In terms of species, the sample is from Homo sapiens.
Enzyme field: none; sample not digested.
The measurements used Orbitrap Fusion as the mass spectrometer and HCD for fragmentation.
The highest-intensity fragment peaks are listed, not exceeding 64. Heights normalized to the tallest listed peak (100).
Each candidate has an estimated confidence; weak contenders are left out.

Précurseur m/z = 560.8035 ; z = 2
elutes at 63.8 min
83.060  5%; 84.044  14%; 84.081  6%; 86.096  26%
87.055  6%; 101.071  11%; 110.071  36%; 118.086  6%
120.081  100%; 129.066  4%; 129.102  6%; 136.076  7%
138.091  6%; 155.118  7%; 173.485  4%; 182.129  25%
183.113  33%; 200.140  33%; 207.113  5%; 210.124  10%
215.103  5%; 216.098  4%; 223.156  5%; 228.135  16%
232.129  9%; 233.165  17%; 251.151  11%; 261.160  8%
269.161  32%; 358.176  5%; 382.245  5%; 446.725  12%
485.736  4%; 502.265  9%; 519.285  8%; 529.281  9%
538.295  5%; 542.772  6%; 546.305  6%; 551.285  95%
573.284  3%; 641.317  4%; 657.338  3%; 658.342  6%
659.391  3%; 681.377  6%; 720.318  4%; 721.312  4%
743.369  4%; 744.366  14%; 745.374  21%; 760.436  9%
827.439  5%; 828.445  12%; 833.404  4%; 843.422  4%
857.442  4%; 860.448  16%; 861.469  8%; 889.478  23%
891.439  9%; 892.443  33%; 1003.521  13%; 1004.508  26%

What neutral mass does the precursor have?
1119.592 Da, where the mass equals 2 times (m/z − 1.00728).

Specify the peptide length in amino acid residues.
9 residues in total.

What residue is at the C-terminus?
V, that is, valine.

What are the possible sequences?
FLERITENV
Posterior probability: 99%

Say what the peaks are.
y1 at 118.086; y2 at 232.129; y7 at 860.448; b2 at 261.160; b4 at 546.305; b5 at 659.391; b6 at 760.436; b7 at 889.478; b8 at 1003.521; b8^2 at 502.265; y2-NH3 at 215.103; y7-NH3 at 843.422; b4-NH3 at 529.281; a2 at 233.165; E-H2O immonium at 84.044; L/I immonium at 86.096; N immonium at 87.055; F immonium at 120.081